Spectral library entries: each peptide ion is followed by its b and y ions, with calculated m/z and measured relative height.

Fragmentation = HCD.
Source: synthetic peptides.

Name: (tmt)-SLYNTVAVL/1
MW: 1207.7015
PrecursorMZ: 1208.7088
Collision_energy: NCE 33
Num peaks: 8
317.202 36 b1
430.286 59 b2
593.350 53 b3
707.393 64 b4
808.440 100 b5
907.509 79 b6
978.546 93 b7
1077.614 35 b8

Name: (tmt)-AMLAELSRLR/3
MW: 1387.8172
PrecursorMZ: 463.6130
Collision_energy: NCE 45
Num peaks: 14
175.119 100 y1
266.172 4 y4++
288.203 16 y2
301.207 69 b1
322.714 19 y5++
422.754 5 y7++
432.248 89 b2
479.296 9 y8++
531.336 7 y4
545.332 59 b3
616.369 32 b4
644.420 5 y5
745.412 10 b5
844.500 6 y7

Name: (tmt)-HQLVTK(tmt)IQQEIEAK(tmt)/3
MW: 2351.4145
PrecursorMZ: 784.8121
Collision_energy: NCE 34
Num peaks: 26
367.229 74 b1
376.276 100 y1
447.313 68 y2
495.288 53 b2
576.355 47 y3
583.377 63 b6++
608.372 42 b3
639.919 53 b7++
689.440 42 y4
703.948 53 b8++
707.440 37 b4
767.977 37 b9++
772.974 16 y9++
808.488 5 b5
818.482 53 y5
823.498 32 y10++
832.498 58 b10++
873.032 32 y11++
889.040 21 b11++
929.574 37 y12++
946.541 26 y6
953.562 26 b12++
989.080 11 b13++
993.604 47 y13++
1074.599 26 y7
1187.683 11 y8

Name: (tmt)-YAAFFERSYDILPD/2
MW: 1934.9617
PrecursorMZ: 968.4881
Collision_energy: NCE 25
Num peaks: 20
231.098 30 y2
344.182 7 y3
393.234 4 b1
464.271 3 b2
535.308 3 b3
601.314 1 b8++
682.376 2 b4
682.845 1 b9++
740.359 34 b10++
796.901 22 b11++
853.443 100 b12++
901.969 6 b13++
958.487 3 b6
978.489 2 y8
1254.600 1 y10
1401.668 2 y11
1479.711 2 b10
1543.743 1 y13
1592.795 3 b11
1705.879 7 b12

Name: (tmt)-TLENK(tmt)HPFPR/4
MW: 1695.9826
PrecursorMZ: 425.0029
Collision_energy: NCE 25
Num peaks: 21
175.119 3 y1
258.650 82 y4++
272.172 21 y2
327.180 6 y5++
331.218 2 b1
375.556 11 y7+++
394.573 29 b6+++
419.240 15 y3
426.924 1 b7+++
444.302 6 b2
456.265 1 y9+++
475.947 6 b8+++
505.809 2 y6++
508.298 1 b9+++
516.293 84 y4
522.826 100 b5++
562.830 2 y7++
573.345 13 b3
591.356 90 b6++
653.352 4 y5
687.387 3 b4

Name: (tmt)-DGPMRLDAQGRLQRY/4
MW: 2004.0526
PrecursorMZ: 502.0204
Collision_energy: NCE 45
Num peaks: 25
182.081 6 y1
338.182 6 y2
345.197 47 b1
393.710 14 b5++
396.727 2 y6++
402.219 100 b2
450.252 2 b6++
459.257 2 y11+++
460.757 2 y7++
466.241 12 y3
476.252 6 b11+++
496.275 24 y8++
499.271 8 b3
507.766 62 b7++
535.288 1 y13+++
543.284 9 b8++
553.789 6 y9++
554.295 13 y14+++
556.633 2 b13+++
579.325 13 y4
607.313 4 b9++
610.331 6 y10++
630.312 8 b4
635.824 7 b10++
786.413 2 b5

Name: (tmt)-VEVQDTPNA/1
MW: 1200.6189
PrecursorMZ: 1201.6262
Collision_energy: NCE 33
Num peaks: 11
204.098 2 y2
301.151 11 y3
329.239 18 b1
402.198 2 y4
458.281 47 b2
557.350 29 b3
685.408 23 b4
800.435 100 b5
901.483 44 b6
998.536 1 b7
1112.578 5 b8

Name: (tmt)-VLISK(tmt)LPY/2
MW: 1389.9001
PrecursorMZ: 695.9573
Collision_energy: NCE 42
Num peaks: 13
279.134 27 y2
329.239 100 b1
392.218 2 y3
442.323 90 b2
500.352 81 b5++
555.407 49 b3
556.894 33 b6++
642.439 28 b4
749.476 6 y4
836.508 19 y5
949.592 6 y6
1062.676 9 y7
1112.781 2 b6

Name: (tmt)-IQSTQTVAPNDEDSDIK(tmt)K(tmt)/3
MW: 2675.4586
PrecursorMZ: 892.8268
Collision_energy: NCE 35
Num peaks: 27
343.254 54 b1
376.276 100 y1
423.812 54 y3++
471.313 54 b2
481.326 23 y4++
524.842 54 y5++
558.345 31 b3
646.877 23 y7++
659.393 38 b4
733.534 23 y2
761.412 8 y9++
787.451 46 b5
809.938 62 y10++
845.457 38 y11++
846.618 23 y3
888.499 69 b6
945.515 15 y13++
987.567 54 b7
1048.677 23 y5
1058.604 62 b8
1163.704 15 y6
1292.746 15 y7
1384.727 8 b11
1521.816 8 y9
1618.869 31 y10
1628.797 46 b13
1689.906 15 y11

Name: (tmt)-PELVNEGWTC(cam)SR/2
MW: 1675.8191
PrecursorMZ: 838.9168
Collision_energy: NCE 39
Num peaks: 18
175.119 36 y1
262.151 14 y2
422.182 12 y3
456.266 100 b2
523.229 15 y4
569.350 67 b3
668.418 38 b4
709.309 7 y5
766.330 57 y6
782.461 27 b5
895.373 13 y7
911.504 21 b6
968.525 35 b7
1009.416 19 y8
1108.484 17 y9
1154.604 6 b8
1221.568 17 y10
1350.611 5 y11